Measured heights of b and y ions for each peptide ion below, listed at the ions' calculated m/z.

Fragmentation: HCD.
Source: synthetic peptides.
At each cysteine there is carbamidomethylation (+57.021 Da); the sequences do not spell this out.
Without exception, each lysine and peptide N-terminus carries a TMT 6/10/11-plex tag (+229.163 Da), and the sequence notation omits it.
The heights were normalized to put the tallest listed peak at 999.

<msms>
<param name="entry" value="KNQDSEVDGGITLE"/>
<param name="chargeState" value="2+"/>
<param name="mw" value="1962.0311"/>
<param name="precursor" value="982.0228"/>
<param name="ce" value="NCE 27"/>
<x>261.145 362.192 587.428 589.319 630.353 687.867 716.378 744.888 801.430 851.954 908.496 944.557 1160.631 1259.700 1374.727 1488.769 1601.854</x>
<relInt>51 51 51 26 154 948 102 819 999 768 410 102 51 51 51 26 26</relInt>
<annotation>"y2" "y3" "b1" "y6" "b7++" "b8++" "b9++" "b10++" "b11++" "b12++" "b13++" "b4" "b6" "b7" "b8" "b10" "b11"</annotation>
</msms>

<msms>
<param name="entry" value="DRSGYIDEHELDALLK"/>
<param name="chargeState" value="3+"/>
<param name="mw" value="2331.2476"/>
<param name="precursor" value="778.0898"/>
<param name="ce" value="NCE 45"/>
<x>251.153 323.180 345.197 376.276 404.711 461.253 489.360 501.298 518.767 583.288 602.444 645.352 651.817 673.481 716.339 788.508 808.415 830.394 901.592 921.499 1030.635 1036.526 1165.569 1659.781</x>
<relInt>20 50 360 779 80 70 430 90 999 250 140 40 140 170 90 80 90 50 40 50 20 420 120 10</relInt>
<annotation>"b2++" "b4++" "b1" "y1" "b5++" "b6++" "y2" "b2" "b7++" "b8++" "y3" "b4" "b9++" "y4" "b10++" "y5" "b5" "b12++" "y6" "b6" "y7" "b7" "b8" "b12"</annotation>
</msms>

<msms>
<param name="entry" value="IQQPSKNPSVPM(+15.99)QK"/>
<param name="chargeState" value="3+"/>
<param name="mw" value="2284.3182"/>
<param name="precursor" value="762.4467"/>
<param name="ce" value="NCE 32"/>
<x>343.254 374.715 376.276 471.313 504.334 570.861 599.371 627.882 676.409 719.925 748.422 769.459 843.984 972.043 1031.576 1254.757 1537.910</x>
<relInt>210 210 105 158 105 158 263 579 53 683 526 999 158 105 105 53 53</relInt>
<annotation>"b1" "y4++" "y1" "b2" "y2" "b6++" "b3" "b7++" "b8++" "b9++" "y4" "b10++" "y11++" "y13++" "y7" "b7" "b10"</annotation>
</msms>

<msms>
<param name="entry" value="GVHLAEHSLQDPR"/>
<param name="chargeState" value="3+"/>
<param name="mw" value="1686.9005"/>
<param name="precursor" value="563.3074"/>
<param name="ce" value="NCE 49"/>
<x>175.119 262.163 272.172 287.192 318.705 354.224 386.260 418.745 487.274 523.319 636.403 707.440 715.373 836.483</x>
<relInt>599 170 999 140 80 50 380 40 30 460 130 90 20 70</relInt>
<annotation>"y1" "b3++" "y2" "b1" "b4++" "b5++" "b2" "b6++" "b7++" "b3" "b4" "b5" "y6" "b6"</annotation>
</msms>

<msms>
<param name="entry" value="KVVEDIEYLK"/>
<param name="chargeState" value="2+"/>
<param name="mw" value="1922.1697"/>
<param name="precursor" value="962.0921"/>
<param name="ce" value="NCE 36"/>
<x>376.276 489.360 515.321 587.428 636.384 652.423 686.497 717.916 781.466 785.565 894.550 914.608 1009.577 1029.635 1138.619 1142.719 1237.688 1271.761 1336.756 1434.824 1547.909</x>
<relInt>899 340 100 539 300 420 250 270 250 250 569 240 240 999 180 170 270 480 310 310 260</relInt>
<annotation>"y1" "y2" "b5++" "b1" "b7++" "y3" "b2" "b8++" "y4" "b3" "y5" "b4" "y6" "b5" "y7" "b6" "y8" "b7" "y9" "b8" "b9"</annotation>
</msms>

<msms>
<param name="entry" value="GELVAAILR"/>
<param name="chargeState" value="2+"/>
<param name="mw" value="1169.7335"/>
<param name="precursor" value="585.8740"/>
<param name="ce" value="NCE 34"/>
<x>175.119 628.387 699.424 770.461 883.545</x>
<relInt>999 250 250 749 500</relInt>
<annotation>"y1" "b4" "b5" "b6" "b7"</annotation>
</msms>

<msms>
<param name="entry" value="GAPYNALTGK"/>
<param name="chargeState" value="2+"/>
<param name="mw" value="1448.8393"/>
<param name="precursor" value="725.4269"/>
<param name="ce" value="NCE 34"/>
<x>287.192 358.229 376.276 433.297 455.282 534.345 546.816 618.345 647.429 718.466 732.388 803.425 832.509 916.509 995.572 1017.557 1074.578 1092.625 1163.662</x>
<relInt>220 879 200 340 30 500 30 120 250 210 220 300 220 230 80 160 80 999 90</relInt>
<annotation>"b1" "b2" "y1" "y2" "b3" "y3" "y8++" "b4" "y4" "y5" "b5" "b6" "y6" "b7" "y7" "b8" "b9" "y8" "y9"</annotation>
</msms>

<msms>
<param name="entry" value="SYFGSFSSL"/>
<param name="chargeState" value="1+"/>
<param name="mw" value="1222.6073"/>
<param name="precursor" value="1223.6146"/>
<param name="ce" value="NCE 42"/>
<x>132.102 219.134 317.202 480.266 627.334 684.355 771.387 918.456</x>
<relInt>10 30 999 460 190 200 80 10</relInt>
<annotation>"y1" "y2" "b1" "b2" "b3" "b4" "b5" "b6"</annotation>
</msms>

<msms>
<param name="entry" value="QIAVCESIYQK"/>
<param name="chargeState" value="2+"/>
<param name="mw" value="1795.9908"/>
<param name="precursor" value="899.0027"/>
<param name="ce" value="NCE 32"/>
<x>358.229 376.276 471.313 504.334 542.350 641.418 667.398 780.482 801.449 867.514 930.492 996.556 1017.524 1130.608 1156.587 1255.655 1293.671 1326.693 1421.730 1439.777</x>
<relInt>999 470 609 290 669 470 410 100 110 290 170 90 150 100 240 100 60 170 30 100</relInt>
<annotation>"b1" "y1" "b2" "y2" "b3" "b4" "y3" "y4" "b5" "y5" "b6" "y6" "b7" "b8" "y7" "y8" "b9" "y9" "b10" "y10"</annotation>
</msms>

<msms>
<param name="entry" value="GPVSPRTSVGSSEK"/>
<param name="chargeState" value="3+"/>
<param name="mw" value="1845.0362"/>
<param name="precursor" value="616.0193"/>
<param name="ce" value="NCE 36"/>
<x>287.192 376.276 412.253 462.777 483.313 505.318 506.293 555.827 570.345 584.338 592.350 627.854 638.857 671.370 679.382 682.373 735.891 736.404 780.433 835.472 922.504 1023.552</x>
<relInt>268 378 280 37 207 122 73 37 573 97 256 49 146 49 231 73 256 999 439 219 183 219</relInt>
<annotation>"b1" "y1" "b6++" "b7++" "b3" "y2" "b8++" "b9++" "b4" "b10++" "y3" "b11++" "y10++" "b12++" "y4" "y11++" "b13++" "y5" "y13++" "y6" "y7" "y8"</annotation>
</msms>

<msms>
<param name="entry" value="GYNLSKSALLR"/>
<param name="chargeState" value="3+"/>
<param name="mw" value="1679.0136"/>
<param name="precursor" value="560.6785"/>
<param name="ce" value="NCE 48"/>
<x>175.119 287.192 288.203 401.287 450.255 472.324 502.327 558.869 559.356 561.340 564.298 604.856 640.374 677.382 696.916 697.422 764.414 1003.646</x>
<relInt>999 270 110 70 270 80 20 20 130 240 589 310 170 200 30 20 120 40</relInt>
<annotation>"y1" "b1" "y2" "y3" "b2" "y4" "y7++" "y8++" "y5" "b6++" "b3" "b7++" "b8++" "b4" "b9++" "y10++" "b5" "y7"</annotation>
</msms>